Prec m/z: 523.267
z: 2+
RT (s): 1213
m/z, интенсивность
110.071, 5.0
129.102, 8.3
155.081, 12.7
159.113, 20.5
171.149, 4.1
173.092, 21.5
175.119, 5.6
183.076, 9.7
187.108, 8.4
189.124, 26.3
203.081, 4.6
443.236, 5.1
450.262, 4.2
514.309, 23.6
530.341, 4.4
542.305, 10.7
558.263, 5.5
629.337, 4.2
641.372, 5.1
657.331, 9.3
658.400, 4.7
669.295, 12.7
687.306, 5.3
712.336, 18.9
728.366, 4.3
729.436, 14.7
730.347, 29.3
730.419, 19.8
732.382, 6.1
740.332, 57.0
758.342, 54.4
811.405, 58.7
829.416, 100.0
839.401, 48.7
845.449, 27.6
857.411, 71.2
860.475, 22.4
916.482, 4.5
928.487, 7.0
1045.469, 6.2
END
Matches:
1. EADGARSAVVA, probability 0.99
Elemental formula: C42H72N14O17; Theoretical neutral mass: 1044.5200 Da; Precursor neutral mass: 1044.519 Da; Stretches of unproven order: G4-S7, V10-A11
Assignments:
m/z 173.092: a2
m/z 183.076: b2-H2O
m/z 189.124: y2
m/z 669.295: b7-H2O
m/z 687.306: b7
m/z 730.347: a8
m/z 730.419: y8
m/z 740.332: b8-H2O
m/z 758.342: b8
m/z 829.416: a9
m/z 839.401: b9-H2O
m/z 845.449: y9
m/z 857.411: b9
m/z 916.482: y10

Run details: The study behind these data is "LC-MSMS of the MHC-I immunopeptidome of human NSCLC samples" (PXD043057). The analysed material came from Homo sapiens. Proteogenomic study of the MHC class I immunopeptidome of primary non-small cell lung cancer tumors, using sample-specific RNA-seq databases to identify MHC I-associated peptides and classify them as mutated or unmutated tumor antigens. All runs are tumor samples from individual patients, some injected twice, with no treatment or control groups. Sample details: material: lung tumor tissue; clinical group: non-small cell lung carcinoma; extract: MHC class I immunoprecipitation (W6/32), eluted peptides. No protease step here; the peptides were measured undigested. The spectra were recorded on orbitrap.